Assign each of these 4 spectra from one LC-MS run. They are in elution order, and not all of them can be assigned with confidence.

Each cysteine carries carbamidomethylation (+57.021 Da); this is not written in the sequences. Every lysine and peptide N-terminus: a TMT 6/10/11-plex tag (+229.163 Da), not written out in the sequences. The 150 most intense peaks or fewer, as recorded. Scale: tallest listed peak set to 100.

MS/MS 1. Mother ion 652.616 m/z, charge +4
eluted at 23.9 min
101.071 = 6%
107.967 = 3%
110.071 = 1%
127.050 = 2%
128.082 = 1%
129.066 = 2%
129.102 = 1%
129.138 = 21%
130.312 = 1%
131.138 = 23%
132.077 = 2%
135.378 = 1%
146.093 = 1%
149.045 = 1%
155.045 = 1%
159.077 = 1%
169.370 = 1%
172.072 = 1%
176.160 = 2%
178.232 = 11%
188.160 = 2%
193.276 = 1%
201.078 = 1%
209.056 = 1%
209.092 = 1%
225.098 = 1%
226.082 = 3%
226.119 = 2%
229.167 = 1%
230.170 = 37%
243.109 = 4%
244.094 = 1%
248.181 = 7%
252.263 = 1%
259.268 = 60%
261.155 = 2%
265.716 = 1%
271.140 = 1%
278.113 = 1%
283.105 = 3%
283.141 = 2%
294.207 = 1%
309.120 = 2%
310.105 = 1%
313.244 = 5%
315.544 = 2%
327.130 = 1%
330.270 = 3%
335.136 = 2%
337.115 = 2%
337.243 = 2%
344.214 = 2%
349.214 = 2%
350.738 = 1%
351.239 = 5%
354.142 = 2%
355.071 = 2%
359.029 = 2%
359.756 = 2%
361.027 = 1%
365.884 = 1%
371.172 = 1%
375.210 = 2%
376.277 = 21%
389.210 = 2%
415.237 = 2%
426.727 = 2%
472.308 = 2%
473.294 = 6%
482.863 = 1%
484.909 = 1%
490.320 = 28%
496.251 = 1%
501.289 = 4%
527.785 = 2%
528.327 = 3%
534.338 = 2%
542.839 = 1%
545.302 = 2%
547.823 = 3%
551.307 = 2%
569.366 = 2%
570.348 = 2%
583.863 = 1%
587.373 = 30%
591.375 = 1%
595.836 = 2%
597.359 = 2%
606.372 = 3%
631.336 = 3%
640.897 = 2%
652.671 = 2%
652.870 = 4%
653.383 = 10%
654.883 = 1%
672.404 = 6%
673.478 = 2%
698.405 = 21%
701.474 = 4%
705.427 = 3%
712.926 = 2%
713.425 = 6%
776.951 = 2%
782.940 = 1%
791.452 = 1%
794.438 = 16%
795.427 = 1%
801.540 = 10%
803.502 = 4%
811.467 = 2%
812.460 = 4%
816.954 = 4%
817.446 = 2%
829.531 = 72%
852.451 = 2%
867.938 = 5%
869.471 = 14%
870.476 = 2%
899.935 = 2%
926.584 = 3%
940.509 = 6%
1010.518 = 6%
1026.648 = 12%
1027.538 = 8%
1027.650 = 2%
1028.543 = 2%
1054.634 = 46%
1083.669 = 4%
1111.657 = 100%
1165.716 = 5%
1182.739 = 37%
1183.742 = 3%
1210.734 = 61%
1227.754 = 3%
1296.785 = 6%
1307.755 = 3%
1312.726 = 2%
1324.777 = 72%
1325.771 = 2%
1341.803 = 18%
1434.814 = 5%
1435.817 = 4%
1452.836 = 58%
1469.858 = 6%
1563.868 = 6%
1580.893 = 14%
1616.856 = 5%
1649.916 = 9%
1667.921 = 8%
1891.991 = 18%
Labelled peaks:
imm. Q: 101.071
internal GN[-17.0265]-CO: 127.050
internal AG: 129.066
reporter: 129.138
reporter: 131.138
internal GN[-17.0265]: 155.045
internal SA: 159.077
internal N[-17.0265]Q: 226.082
internal QP: 226.119
cleaved tag: 230.170
internal NQ: 243.109
internal GVN: 271.140
internal GN[-17.0265]Q: 283.105
internal PQG: 283.141
b1+: 344.214
b2++: 351.239
internal AGN[-17.0265]Q: 354.142
y1+: 376.277
y6-NH3++: 426.727
y2-H2O+: 472.308
y2-NH3+: 473.294
y2+: 490.320
internal PQGVN: 496.251
b6-NH3++: 547.823
y3-H2O+: 569.366
y3-NH3+: 570.348
y3+: 587.373
b7-NH3++: 597.359
a2+: 673.478
y4-NH3+: 698.405
b2+: 701.474
y5-NH3+: 795.427
a3+: 801.540
b3+: 829.531
y6-NH3+: 852.451
y6+: 869.471
y6+ isotope: 870.476
b4+: 926.584
y7+: 940.509
y8-NH3+: 1010.518
a5+: 1026.648
y8+: 1027.538
a5+ isotope: 1027.650
y8+ isotope: 1028.543
b5+: 1054.634
a6+: 1083.669
b6+: 1111.657
a7+: 1182.739
a7+ isotope: 1183.742
b7+: 1210.734
a8+: 1296.785
b8-NH3+: 1307.755
b8+: 1324.777
b8+ isotope: 1325.771
b9-H2O+: 1434.814
b9-H2O+ isotope: 1435.817
b9+: 1452.836
b10-NH3+: 1563.868
b10+: 1580.893
b11-H2O+: 1649.916
b11+: 1667.921
Sequence: NKQPQGVNQQSAGN[-17.0265]QPNK, doubtful; else NKQPQGVNQQSAGNQ[-17.0265]PNK, doubtful

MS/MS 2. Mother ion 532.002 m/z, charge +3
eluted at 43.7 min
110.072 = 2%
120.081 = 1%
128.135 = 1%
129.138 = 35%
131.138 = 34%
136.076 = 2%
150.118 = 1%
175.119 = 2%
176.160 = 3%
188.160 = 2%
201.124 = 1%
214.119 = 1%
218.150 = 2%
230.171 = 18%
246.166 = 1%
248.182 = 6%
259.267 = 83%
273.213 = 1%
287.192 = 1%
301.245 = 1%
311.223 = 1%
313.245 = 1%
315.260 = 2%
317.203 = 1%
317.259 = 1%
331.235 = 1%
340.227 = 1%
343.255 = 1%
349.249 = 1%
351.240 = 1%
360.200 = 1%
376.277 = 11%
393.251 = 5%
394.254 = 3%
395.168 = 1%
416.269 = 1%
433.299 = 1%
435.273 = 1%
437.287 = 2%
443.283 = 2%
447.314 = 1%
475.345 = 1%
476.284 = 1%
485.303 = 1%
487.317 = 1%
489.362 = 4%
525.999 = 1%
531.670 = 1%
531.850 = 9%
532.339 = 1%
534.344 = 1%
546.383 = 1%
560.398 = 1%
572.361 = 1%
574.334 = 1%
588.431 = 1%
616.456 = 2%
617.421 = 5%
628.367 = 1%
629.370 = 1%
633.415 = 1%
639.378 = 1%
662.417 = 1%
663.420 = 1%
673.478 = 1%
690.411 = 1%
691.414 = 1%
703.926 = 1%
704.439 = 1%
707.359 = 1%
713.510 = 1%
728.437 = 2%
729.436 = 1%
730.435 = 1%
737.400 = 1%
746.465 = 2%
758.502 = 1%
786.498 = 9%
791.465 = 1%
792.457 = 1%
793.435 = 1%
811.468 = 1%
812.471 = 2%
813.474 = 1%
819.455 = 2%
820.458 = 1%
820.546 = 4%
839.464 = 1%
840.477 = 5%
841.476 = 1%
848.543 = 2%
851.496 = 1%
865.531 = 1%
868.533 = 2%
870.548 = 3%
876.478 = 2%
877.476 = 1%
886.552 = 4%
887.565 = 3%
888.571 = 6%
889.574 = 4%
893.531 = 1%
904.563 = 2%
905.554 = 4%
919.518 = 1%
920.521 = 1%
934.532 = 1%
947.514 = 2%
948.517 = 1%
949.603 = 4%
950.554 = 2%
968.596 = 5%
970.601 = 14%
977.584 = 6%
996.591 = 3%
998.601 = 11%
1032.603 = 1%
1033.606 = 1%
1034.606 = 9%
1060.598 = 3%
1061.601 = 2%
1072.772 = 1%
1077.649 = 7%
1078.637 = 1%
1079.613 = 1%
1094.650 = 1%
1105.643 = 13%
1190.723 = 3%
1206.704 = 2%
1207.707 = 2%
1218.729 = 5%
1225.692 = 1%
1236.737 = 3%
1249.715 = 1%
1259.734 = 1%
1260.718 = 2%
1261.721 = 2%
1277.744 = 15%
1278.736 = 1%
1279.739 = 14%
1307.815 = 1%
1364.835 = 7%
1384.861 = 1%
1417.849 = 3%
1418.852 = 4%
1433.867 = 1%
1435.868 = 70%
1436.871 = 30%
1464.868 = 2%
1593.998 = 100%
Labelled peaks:
imm. F: 120.081
reporter: 128.135
reporter: 129.138
reporter: 131.138
cleaved tag: 230.171
b1+: 287.192
b3++: 351.240
y1+: 376.277
y2+: 489.362
precursor-H2O+++: 525.999
y3+: 560.398
a2+: 616.456
y4+: 617.421
a3+: 673.478
y5+: 746.465
a4+: 820.546
b4+: 848.543
y6+: 893.531
y7+: 950.554
b5+: 977.584
b6+: 1034.606
a7+: 1077.649
b7+: 1105.643
b8+: 1218.729
y8+: 1307.815
precursor+: 1593.998
Sequence: GKGFQ[+0.9840]GAIK, fairly confident
Chemical formula: C65[13C]12H127N14[15N]3O18
Theoretical neutral mass: 1592.9859 Da
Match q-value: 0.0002
From protein: Large ribosomal subunit protein uL3 (rplC, P42920)

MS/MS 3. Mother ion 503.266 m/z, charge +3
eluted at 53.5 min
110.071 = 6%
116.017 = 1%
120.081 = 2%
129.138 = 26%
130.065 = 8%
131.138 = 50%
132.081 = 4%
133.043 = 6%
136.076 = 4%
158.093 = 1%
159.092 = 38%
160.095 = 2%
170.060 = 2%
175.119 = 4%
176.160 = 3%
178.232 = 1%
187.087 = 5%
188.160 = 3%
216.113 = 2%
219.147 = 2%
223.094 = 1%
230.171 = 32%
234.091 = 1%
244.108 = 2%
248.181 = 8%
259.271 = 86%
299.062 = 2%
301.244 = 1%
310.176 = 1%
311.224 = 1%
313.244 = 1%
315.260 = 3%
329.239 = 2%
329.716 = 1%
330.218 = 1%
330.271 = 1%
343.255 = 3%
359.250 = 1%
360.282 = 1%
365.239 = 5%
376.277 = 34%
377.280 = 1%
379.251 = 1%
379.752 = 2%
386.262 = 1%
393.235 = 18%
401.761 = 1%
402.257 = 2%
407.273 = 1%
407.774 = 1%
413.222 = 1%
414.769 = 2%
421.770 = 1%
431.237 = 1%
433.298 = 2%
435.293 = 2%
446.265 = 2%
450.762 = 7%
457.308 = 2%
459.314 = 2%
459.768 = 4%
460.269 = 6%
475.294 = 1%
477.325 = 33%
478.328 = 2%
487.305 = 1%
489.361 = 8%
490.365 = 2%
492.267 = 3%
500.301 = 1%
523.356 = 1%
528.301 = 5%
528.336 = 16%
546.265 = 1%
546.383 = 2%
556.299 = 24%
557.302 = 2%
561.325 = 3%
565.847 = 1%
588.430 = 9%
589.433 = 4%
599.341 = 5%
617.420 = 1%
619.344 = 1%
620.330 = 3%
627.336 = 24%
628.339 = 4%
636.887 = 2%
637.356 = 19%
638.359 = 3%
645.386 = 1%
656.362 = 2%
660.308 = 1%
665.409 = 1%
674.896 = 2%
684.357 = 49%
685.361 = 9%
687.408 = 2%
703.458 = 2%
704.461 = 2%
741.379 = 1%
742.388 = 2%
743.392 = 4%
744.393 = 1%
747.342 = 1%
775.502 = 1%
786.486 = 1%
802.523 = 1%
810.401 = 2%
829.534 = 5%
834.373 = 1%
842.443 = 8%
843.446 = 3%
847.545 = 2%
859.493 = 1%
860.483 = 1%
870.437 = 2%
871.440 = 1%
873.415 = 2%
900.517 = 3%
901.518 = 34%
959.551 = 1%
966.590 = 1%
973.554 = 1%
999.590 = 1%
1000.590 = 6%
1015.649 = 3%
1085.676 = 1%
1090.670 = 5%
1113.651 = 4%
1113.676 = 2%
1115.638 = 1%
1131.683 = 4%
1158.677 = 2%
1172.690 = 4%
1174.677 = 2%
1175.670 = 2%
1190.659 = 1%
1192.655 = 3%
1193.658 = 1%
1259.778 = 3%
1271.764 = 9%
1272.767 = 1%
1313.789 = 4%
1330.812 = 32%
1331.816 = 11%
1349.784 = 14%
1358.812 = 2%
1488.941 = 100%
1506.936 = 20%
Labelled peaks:
reporter: 129.138
reporter: 131.138
imm. C(cam): 133.043
imm. Y: 136.076
imm. W: 159.092
imm. W isotope: 160.095
cleaved tag: 230.171
y3-H2O++: 310.176
y1-NH3+: 359.250
a1+: 365.239
y1+: 376.277
y1+ isotope: 377.280
b1+: 393.235
y2-H2O+: 459.314
y2+: 477.325
y2+ isotope: 478.328
a2+: 528.301
b2+: 556.299
b2+ isotope: 557.302
a3+: 599.341
y3-H2O+: 619.344
y3-NH3+: 620.330
b3+: 627.336
b3+ isotope: 628.339
y3+: 637.356
y3+ isotope: 638.359
a4+: 656.362
b4+: 684.357
b4+ isotope: 685.361
a5+: 842.443
a5+ isotope: 843.446
b5+: 870.437
b5+ isotope: 871.440
Sequence: YYAGWCTK selected as M+1, confident
Chemical formula: C65[13C]8H105N13[15N]2O17S
Theoretical neutral mass: 1505.7743 Da
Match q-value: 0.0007
From protein: Putative aldehyde dehydrogenase DhaS (dhaS, O34660)

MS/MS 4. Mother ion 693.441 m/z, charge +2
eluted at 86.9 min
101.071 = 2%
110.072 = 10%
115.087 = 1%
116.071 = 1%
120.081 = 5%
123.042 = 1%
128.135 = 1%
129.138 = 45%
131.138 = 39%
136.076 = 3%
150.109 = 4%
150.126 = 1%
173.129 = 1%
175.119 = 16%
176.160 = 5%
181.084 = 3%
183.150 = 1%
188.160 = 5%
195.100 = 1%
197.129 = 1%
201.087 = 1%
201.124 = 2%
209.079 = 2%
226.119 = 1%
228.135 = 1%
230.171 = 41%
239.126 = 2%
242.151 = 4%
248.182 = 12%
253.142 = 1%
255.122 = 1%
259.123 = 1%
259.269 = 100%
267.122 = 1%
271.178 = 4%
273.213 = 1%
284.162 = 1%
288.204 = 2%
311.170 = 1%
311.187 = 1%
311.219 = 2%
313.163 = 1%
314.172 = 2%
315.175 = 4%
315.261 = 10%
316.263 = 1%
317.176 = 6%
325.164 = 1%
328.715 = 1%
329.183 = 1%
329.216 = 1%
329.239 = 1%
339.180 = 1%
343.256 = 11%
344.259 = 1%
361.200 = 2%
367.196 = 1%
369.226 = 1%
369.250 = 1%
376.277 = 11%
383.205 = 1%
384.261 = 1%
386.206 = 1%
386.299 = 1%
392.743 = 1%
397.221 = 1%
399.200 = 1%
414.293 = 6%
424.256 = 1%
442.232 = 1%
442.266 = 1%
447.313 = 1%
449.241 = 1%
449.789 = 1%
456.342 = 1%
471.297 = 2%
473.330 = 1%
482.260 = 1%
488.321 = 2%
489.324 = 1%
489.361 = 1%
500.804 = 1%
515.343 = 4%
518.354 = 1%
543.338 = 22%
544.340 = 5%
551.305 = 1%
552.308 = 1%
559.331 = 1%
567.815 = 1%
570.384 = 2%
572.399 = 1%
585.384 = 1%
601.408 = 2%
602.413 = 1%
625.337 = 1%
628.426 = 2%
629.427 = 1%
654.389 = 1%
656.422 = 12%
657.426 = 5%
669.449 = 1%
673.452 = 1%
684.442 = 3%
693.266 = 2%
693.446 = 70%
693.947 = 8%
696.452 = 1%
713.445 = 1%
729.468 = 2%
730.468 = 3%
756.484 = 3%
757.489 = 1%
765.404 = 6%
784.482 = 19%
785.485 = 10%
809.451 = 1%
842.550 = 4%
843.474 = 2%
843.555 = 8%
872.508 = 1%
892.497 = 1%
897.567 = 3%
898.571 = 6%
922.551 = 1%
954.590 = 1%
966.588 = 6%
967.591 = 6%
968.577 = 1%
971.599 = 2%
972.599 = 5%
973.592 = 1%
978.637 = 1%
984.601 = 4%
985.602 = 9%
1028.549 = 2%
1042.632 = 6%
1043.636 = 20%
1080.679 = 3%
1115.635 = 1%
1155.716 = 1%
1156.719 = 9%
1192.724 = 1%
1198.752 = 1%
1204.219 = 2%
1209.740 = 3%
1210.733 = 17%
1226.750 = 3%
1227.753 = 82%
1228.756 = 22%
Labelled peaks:
imm. Q: 101.071
reporter: 128.135
reporter: 129.138
reporter: 131.138
y1+: 175.119
cleaved tag: 230.171
y2-NH3+: 271.178
y2+: 288.204
internal AEI: 314.172
a1+: 315.261
a1+ isotope: 316.263
internal QLS: 329.183
b1+: 343.256
b1+ isotope: 344.259
y3-NH3+: 384.261
a2+: 386.299
b2+: 414.293
internal AEIQ: 442.232
internal IQLS: 442.266
y4-NH3+: 471.297
y4+: 488.321
y4+ isotope: 489.324
a3+: 515.343
b3+: 543.338
b3+ isotope: 544.340
y5+: 601.408
y5+ isotope: 602.413
a4+: 628.426
a4+ isotope: 629.427
b4+: 656.422
b4+ isotope: 657.426
y6+: 729.468
y6+ isotope: 730.468
a5+: 756.484
a5+ isotope: 757.489
b5+: 784.482
b5+ isotope: 785.485
y7+: 842.550
y7+ isotope: 843.555
b6+: 897.567
b6+ isotope: 898.571
b7-H2O+: 966.588
b7-H2O+ isotope: 967.591
y8+: 971.599
y8+ isotope: 972.599
b7+: 984.601
b7+ isotope: 985.602
y9+: 1042.632
y9+ isotope: 1043.636
Sequence: LAEIQLSILR selected as M+1, confident
Chemical formula: C60[13C]4H114N15[15N]O17
Theoretical neutral mass: 1383.8652 Da
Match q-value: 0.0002
From protein: Probable ribosomal RNA small subunit methyltransferase B (rsmB, P94464)

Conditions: The sample was taken from Bacillus subtilis PY79. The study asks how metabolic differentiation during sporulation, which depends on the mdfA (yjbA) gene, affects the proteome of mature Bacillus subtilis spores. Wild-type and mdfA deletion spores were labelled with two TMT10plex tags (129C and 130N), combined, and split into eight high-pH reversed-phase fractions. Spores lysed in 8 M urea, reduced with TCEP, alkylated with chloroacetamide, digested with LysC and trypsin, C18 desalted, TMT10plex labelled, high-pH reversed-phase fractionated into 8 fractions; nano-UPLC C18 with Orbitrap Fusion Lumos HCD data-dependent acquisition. Sample details: strain: PY79; material: mature spores; extract: high pH reversed-phase peptide fraction; fraction: 6. Digestion enzyme: trypsin.